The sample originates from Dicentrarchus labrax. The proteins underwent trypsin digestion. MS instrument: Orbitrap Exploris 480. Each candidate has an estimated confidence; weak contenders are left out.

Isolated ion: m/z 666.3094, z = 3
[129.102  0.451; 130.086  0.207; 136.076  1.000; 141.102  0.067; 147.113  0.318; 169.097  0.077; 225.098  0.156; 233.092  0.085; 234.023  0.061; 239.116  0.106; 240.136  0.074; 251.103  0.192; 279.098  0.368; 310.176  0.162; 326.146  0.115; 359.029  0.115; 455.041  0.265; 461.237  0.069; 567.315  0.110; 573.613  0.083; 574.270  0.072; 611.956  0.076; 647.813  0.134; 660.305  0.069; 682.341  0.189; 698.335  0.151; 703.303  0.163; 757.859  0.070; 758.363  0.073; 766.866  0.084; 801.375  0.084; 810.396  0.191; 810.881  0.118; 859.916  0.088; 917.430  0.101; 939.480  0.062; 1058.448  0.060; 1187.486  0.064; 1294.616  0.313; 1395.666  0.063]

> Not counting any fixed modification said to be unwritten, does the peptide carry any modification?
Nope.

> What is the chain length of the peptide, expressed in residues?
17 residues long.

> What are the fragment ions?
m/z 147.113: y1 +K
m/z 310.176: y2 +Y
m/z 567.315: y5 +GSL
m/z 682.341: y6 +D
m/z 939.480: y8 +EK
m/z 1294.616: y11 +PEE
m/z 647.813: y11 2+
m/z 1395.666: y12 +T
m/z 698.335: y12 2+
m/z 766.866: y13 2+ +H
m/z 859.916: y15 2+ +VS
m/z 573.613: y15 3+
m/z 917.430: y16 2+ +D
m/z 611.956: y16 3+
m/z 279.098: b2 +YD
m/z 703.303: b6
m/z 1058.448: b9 +PEE
m/z 1187.486: b10 +E
m/z 129.102: y1-H2O
m/z 130.086: y1-NH3
m/z 461.237: y8-H2O 2+
m/z 757.859: y13-H2O 2+
m/z 801.375: y14-H2O 2+
m/z 251.103: a2
m/z 660.305: prec-H2O 3+
m/z 225.098: int. SH
m/z 239.116: int. HT
m/z 326.146: int. SHT
m/z 136.076: immonium Y
m/z 758.363: y13-H2O 2+ M+1

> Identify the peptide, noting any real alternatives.
YDVSHTPEEEKDGSLYK
How sure: 99%